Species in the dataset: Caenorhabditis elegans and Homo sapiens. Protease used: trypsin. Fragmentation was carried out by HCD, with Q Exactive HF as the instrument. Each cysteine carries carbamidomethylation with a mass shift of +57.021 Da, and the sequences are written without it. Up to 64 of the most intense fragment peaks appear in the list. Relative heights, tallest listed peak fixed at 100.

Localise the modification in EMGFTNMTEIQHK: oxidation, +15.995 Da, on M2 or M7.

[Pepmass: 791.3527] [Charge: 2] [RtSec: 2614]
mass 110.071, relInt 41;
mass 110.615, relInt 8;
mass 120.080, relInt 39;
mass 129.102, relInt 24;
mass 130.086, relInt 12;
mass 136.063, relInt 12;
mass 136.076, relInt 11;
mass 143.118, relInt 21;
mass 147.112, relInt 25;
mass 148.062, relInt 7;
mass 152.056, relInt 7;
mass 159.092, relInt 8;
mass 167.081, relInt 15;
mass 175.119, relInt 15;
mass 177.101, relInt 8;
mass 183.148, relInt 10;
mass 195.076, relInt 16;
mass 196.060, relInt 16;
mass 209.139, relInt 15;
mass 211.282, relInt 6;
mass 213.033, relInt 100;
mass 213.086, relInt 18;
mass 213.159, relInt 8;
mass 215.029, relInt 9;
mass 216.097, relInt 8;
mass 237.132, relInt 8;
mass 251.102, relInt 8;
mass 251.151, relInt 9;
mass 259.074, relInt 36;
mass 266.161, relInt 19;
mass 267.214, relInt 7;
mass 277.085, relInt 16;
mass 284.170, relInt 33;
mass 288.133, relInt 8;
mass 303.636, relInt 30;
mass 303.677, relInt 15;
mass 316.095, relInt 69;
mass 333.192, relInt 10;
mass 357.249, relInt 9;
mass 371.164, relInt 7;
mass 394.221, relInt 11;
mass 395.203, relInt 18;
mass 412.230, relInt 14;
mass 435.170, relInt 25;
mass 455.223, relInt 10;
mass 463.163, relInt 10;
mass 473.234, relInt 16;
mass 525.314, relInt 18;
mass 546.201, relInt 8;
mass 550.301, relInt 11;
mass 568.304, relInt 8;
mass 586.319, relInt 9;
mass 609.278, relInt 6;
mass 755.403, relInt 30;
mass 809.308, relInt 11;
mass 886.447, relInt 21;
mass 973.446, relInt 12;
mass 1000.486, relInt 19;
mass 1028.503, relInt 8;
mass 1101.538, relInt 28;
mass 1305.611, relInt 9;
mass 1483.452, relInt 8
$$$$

The modification is assigned to M2: EM(+15.99)GFTNMTEIQHK. Compatible with y7 at 886.447, y8 at 1000.486 and y9 at 1101.538: M2. Not compatible: M7.

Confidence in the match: very high
Identified fragments: 147.112: y1, 284.170: y2, 412.230: y3, 525.314: y4, 755.403: y6, 886.447: y7, 1000.486: y8, 1101.538: y9, 1305.611: y11, 277.085: b2, 129.102: y1-H2O, 130.086: y1-NH3, 266.161: y2-H2O, 394.221: y3-H2O, 395.203: y3-NH3, 213.086: b2-CH4SO, 259.074: b2-H2O, 316.095: b3-H2O, 463.163: b4-H2O, 216.097: internal-TN, 110.071: imm H, 120.080: imm F